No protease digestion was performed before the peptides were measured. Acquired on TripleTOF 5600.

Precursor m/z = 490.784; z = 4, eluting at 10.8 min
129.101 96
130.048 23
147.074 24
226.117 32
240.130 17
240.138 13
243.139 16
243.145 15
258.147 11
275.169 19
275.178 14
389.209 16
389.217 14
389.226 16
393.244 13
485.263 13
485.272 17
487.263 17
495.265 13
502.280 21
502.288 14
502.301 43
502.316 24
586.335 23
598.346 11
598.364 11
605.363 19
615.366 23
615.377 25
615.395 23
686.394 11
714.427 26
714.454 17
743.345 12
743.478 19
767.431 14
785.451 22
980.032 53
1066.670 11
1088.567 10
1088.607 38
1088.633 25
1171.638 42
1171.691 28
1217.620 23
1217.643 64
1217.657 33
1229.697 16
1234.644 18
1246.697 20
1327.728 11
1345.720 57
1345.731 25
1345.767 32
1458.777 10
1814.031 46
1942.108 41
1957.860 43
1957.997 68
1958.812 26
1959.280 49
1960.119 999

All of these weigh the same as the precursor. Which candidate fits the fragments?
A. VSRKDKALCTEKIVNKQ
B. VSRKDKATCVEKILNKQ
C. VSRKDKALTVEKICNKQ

B - VSRKDKATCVEKILNKQ.

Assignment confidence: confident
What each peak is: 130.048 -> y1-NH3 | 147.074 -> y1 | 243.139 -> y4-NH3++ | 258.147 -> y2-NH3 | 275.169 -> y2 | 389.217 -> y3 | 393.244 -> b7++ | 485.272 -> y4-NH3 | 487.263 -> internal-SRKD | 495.265 -> b9++ | 502.301 -> y4 | 586.335 -> b5 | 598.364 -> y5-NH3 | 605.363 -> b16+++ | 615.377 -> y5 | 714.427 -> b6 | 743.478 -> y6 | 767.431 -> b7-H2O | 785.451 -> b7 | 1088.607 -> b10 | 1217.620 -> b11 | 1229.697 -> y11-NH3 | 1246.697 -> y11 | 1327.728 -> b12-H2O | 1345.731 -> b12 | 1458.777 -> b13 | 1814.031 -> b16 | 1960.119 -> precursor